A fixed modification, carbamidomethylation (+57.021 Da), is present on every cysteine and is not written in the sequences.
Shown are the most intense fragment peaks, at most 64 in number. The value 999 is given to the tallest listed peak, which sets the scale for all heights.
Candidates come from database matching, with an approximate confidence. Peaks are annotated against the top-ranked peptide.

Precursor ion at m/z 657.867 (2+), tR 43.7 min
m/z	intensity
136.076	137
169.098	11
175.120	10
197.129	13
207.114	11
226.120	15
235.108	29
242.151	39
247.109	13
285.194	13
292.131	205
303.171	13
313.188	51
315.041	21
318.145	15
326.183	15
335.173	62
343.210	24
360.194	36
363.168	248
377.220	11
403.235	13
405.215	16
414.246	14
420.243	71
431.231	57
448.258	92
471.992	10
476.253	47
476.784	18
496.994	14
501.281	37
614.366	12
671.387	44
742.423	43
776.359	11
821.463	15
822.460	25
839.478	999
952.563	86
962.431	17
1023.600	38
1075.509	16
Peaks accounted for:
- 175.120: y1
- 343.210: y3
- 414.246: y4
- 501.281: y5
- 614.366: y6
- 671.387: y7
- 742.423: y8
- 839.478: y9
- 420.243: y9^2+
- 952.563: y10
- 476.784: y10^2+
- 1023.600: y11
- 292.131: b3
- 363.168: b4
- 476.253: b5
- 326.183: y3-NH3
- 821.463: y9-H2O
- 335.173: a4
- 448.258: a5
- 169.098: internal PA
- 207.114: internal AY-CO
- 226.120: internal PAG
- 235.108: internal AY
- 242.151: internal AGL
- 136.076: imm(Y)
Proposed peptide: GAYALPAGLSAPAR
P(correct): 99%
Modified residues: none; Chemical formula: C59H95N17O17; Theoretical neutral mass: 1313.7092 Da; Matched intensity: 86%; Precursor neutral mass: 1313.719 Da

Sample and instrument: The origin of the sample is Homo sapiens. Protease used: trypsin. Frag. method: HCD.